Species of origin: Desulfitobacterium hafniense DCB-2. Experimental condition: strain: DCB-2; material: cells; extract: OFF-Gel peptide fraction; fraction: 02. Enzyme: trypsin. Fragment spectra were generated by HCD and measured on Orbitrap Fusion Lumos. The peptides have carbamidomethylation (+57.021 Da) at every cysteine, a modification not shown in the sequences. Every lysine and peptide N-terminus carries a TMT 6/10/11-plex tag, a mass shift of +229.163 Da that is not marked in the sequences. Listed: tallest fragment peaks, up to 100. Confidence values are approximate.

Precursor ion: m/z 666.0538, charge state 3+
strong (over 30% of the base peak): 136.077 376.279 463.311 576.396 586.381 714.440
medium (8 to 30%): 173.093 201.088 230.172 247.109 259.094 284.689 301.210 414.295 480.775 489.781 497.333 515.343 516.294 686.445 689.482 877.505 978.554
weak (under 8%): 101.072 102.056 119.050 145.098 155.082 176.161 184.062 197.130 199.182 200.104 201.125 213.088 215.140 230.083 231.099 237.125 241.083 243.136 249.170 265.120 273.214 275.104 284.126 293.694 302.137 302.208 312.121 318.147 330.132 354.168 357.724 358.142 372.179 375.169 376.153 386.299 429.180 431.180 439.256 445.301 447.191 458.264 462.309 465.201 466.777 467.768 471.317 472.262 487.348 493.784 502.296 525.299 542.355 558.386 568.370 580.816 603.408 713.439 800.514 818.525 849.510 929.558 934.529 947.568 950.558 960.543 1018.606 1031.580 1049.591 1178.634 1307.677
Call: AITAQYTAEELISK (0.99)
Modified residues: only the fixed ones
Calculated mass: 1995.1294 Da
Intensity explained: 82%
Bonds covered: 13 of 13
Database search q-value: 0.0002
Source protein: Band 7 protein (Dhaf_0815, B8FWZ2)
Residues whose order the peaks leave open: none
Explained peaks:
ion	m/z
Q immonium	101.072
E immonium	102.056
Y immonium	136.077
internal TA-CO	145.098
internal TA-H2O	155.082
internal TA	173.093
internal IT-H2O	197.130
internal AQ	200.104
internal AE	201.088
internal IS	201.125
internal IT	215.140
intact tag	230.172
internal EE-CO	231.099
internal YT-CO	237.125
internal EE-H2O	241.083
internal EL	243.136
internal YT-H2O	247.109
internal EE	259.094
internal YT	265.120
a1	273.214
internal TAE-H2O	284.126
b1	301.210
internal TAE	302.137
internal AEE-H2O	312.121
internal AEE	330.132
internal EEL-H2O	354.168
internal EEL	372.179
y1	376.279
a2	386.299
b2	414.295
internal TAEE	431.180
y2-H2O	445.301
y2	463.311
internal YTAE	465.201
a3	487.348
b3-H2O	497.333
b3	515.343
y3-H2O	558.386
b4-H2O	568.370
y3	576.396
b4	586.381
a5	686.445
y4	689.482
b5	714.440
y5-H2O	800.514
y5	818.525
a6	849.510
b6	877.505
y6-H2O	929.558
y6	947.568
a7	950.558
b7-H2O	960.543
b7	978.554
y7	1018.606
b8-H2O	1031.580
b8	1049.591
b9	1178.634
b10	1307.677